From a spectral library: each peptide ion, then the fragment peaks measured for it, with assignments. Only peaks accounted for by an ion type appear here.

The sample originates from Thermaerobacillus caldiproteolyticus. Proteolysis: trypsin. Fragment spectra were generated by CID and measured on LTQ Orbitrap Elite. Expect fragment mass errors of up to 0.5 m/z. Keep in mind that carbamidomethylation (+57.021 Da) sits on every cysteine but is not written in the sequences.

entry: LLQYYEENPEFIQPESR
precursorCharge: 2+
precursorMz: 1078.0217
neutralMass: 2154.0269
x: [488.19,489.31,598.32,599.20,616.25,617.39,729.55,730.58,810.33,876.44,877.49,939.56,940.48,1005.59,1036.46,1037.43,1053.45,1054.42,1102.47,1103.51,1216.56,1217.70,1345.76,1346.72,1426.62,1427.59,1474.80,1475.82,1522.76,1539.87,1540.88,1667.72,1668.78,1800.88]
abundance: [56,12,8,18,50,15,32,7,6,20,11,10,7,6,17,12,37,16,100,53,36,23,20,10,16,8,16,12,9,41,44,41,47,7]
ann: ["y4","y4 13C","y5-H2O","y5-NH3","y5","y5 13C","y6","y6 13C","b6","y7","y7 13C","b7","b7 13C","y8","b8-NH3","b8-NH3 13C","b8","b8 13C","y9","y9 13C","y10","y10 13C","y11","y11 13C","b11","b11 13C","y12","y12 13C","b12-NH3","b12","b12 13C","b13","b13 13C","y14"]
Reliability: 0.99